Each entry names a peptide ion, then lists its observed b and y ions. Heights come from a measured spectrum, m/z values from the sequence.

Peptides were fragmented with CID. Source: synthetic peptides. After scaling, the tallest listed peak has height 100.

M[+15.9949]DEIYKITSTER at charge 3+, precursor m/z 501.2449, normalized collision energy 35
* 175.119 -> 4 y1
* 203.108 -> 1 y3 2+
* 246.624 -> 3 y4 2+
* 263.070 -> 18 b2
* 297.148 -> 7 y5 2+
* 304.162 -> 4 y2
* 353.690 -> 7 y6 2+
* 392.112 -> 21 b3
* 398.681 -> 3 b6 2+
* 405.209 -> 20 y3
* 417.738 -> 19 y7 2+
* 455.223 -> 13 b7 2+
* 492.241 -> 100 y4
* 499.269 -> 1 y8 2+
* 505.196 -> 4 b4
* 549.263 -> 2 b9 2+
* 555.811 -> 54 y9 2+
* 593.289 -> 73 y5
* 599.787 -> 1 b10 2+
* 620.333 -> 47 y10 2+
* 664.308 -> 1 b11 2+
* 668.260 -> 18 b5
* 677.846 -> 32 y11 2+
* 706.373 -> 33 y6
* 796.355 -> 16 b6
* 834.468 -> 2 y7
* 909.439 -> 6 b7
* 997.531 -> 1 y8
* 1010.486 -> 1 b8
* 1097.518 -> 1 b9

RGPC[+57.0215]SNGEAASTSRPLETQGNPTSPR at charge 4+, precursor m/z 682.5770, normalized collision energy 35
* 214.130 -> 1 b2
* 236.110 -> 1 b4 2+
* 272.172 -> 10 y2
* 279.156 -> 27 y5 2+
* 279.626 -> 27 b5 2+
* 311.183 -> 2 b3
* 336.177 -> 5 y6 2+
* 336.648 -> 5 b6 2+
* 359.204 -> 13 y3
* 364.688 -> 7 y7 2+
* 365.158 -> 7 b7 2+
* 429.680 -> 15 b8 2+
* 460.251 -> 9 y4
* 465.198 -> 27 b9 2+
* 471.213 -> 10 b4
* 479.241 -> 13 y9 2+
* 500.717 -> 62 b10 2+
* 510.236 -> 4 b15 3+
* 544.233 -> 23 b11 2+
* 547.617 -> 2 y15 3+
* 557.304 -> 100 y5
* 558.245 -> 35 b5
* 594.757 -> 14 b12 2+
* 600.304 -> 15 y11 2+
* 600.306 -> 15 y17 3+
* 623.985 -> 19 y18 3+
* 638.273 -> 11 b13 2+
* 648.831 -> 26 y12 2+
* 667.313 -> 31 b19 3+
* 671.347 -> 19 y6
* 672.288 -> 16 b6
* 686.320 -> 1 b20 3+
* 716.323 -> 70 b14 2+
* 724.335 -> 32 b21 3+
* 726.881 -> 15 y13 2+
* 728.369 -> 43 y7
* 729.310 -> 22 b7
* 756.686 -> 7 b22 3+
* 764.850 -> 3 b15 2+
* 770.397 -> 39 y14 2+
* 790.368 -> 19 b23 3+
* 819.379 -> 6 b24 3+
* 820.921 -> 50 y15 2+
* 821.392 -> 50 b16 2+
* 851.730 -> 6 b25 3+
* 856.427 -> 19 y8
* 857.733 -> 5 y25 3+
* 858.352 -> 19 b8
* 864.437 -> 68 y16 2+
* 885.913 -> 78 b17 2+
* 899.956 -> 28 y17 2+
* 929.389 -> 10 b9
* 935.474 -> 28 y18 2+
* 936.437 -> 34 b18 2+
* 957.475 -> 3 y9
* 999.996 -> 1 y19 2+
* 1000.427 -> 21 b10
* 1000.466 -> 21 b19 2+
* 1028.977 -> 11 b20 2+
* 1085.998 -> 37 b21 2+
* 1086.517 -> 37 y10
* 1087.458 -> 18 b11
* 1129.044 -> 2 y22 2+
* 1199.601 -> 1 y11
* 1257.586 -> 1 y24 2+
* 1286.096 -> 1 y25 2+
* 1296.654 -> 1 y12

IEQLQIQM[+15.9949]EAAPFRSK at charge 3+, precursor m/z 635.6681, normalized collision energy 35
* 234.145 -> 1 y2
* 243.134 -> 7 b2
* 317.687 -> 2 y5 2+
* 353.206 -> 4 y6 2+
* 371.193 -> 8 b3
* 388.724 -> 1 y7 2+
* 390.246 -> 1 y3
* 453.246 -> 1 y8 2+
* 484.277 -> 5 b4
* 526.763 -> 2 y9 2+
* 537.314 -> 1 y4
* 590.793 -> 11 y10 2+
* 612.335 -> 3 b5
* 647.335 -> 14 y11 2+
* 705.404 -> 1 y6
* 711.364 -> 29 y12 2+
* 725.419 -> 3 b6
* 767.906 -> 34 y13 2+
* 776.441 -> 1 y7
* 831.935 -> 100 y14 2+
* 836.430 -> 1 b14 2+
* 853.478 -> 1 b7
* 879.946 -> 1 b15 2+
* 896.457 -> 18 y15 2+
* 905.484 -> 1 y8
* 1000.513 -> 1 b8
* 1052.519 -> 1 y9
* 1129.556 -> 1 b9
* 1180.578 -> 1 y10
* 1200.593 -> 1 b10
* 1271.630 -> 1 b11
* 1293.662 -> 1 y11

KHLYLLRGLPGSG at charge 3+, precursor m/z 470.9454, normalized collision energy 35
* 163.071 -> 4 y2
* 190.126 -> 1 b3 2+
* 220.093 -> 1 y3
* 266.161 -> 1 b2
* 271.658 -> 1 b4 2+
* 317.146 -> 34 y4
* 322.180 -> 1 y7 2+
* 328.200 -> 2 b5 2+
* 379.245 -> 1 b3
* 384.742 -> 2 b6 2+
* 435.264 -> 1 y9 2+
* 462.793 -> 4 b7 2+
* 487.251 -> 1 y6
* 491.303 -> 1 b8 2+
* 516.795 -> 1 y10 2+
* 542.309 -> 1 b4
* 547.845 -> 100 b9 2+
* 573.338 -> 1 y11 2+
* 596.372 -> 11 b10 2+
* 624.882 -> 40 b11 2+
* 641.867 -> 6 y12 2+
* 643.352 -> 2 y7
* 655.393 -> 1 b5
* 668.398 -> 33 b12 2+
* 756.436 -> 1 y8
* 768.477 -> 1 b6
* 869.520 -> 1 y9
* 924.578 -> 1 b7